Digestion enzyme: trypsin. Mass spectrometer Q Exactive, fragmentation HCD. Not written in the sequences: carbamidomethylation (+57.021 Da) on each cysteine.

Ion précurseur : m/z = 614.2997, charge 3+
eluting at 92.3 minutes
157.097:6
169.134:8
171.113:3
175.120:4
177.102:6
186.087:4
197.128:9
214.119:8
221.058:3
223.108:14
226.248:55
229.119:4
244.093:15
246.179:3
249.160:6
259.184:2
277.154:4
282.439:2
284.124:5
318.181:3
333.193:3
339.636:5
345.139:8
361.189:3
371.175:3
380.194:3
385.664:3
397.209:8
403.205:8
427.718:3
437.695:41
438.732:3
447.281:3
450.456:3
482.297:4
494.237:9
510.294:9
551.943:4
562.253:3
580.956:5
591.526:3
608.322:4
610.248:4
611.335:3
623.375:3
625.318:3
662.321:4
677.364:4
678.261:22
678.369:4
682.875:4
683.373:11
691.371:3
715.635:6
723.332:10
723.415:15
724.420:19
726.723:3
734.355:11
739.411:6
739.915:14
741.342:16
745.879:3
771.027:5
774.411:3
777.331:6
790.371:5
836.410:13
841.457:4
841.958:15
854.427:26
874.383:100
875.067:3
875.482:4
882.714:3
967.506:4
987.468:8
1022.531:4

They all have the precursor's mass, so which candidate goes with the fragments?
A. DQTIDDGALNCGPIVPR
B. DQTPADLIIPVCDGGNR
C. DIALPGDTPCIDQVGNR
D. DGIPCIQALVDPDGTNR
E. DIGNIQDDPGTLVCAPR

Answer: B

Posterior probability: 0.99
What each peak is:
874.383	y_8
437.695	y_8^2
854.427	b_8
678.261	y_6
741.342	b_7
244.093	b_2
836.410	b_8-18
723.332	b_7-18
494.237	y_9^2
197.128	int(PV)
510.294	int(PADLI)
397.209	int(PADL)
169.134	int(PV-28)
987.468	y_9
345.139	b_3
403.205	y_4
777.331	y_7
339.636	y_6^2
284.124	int(PAD)
175.120	y_1
229.119	int(DL)
610.248	b_6-18
967.506	b_9
623.375	int(PADLII)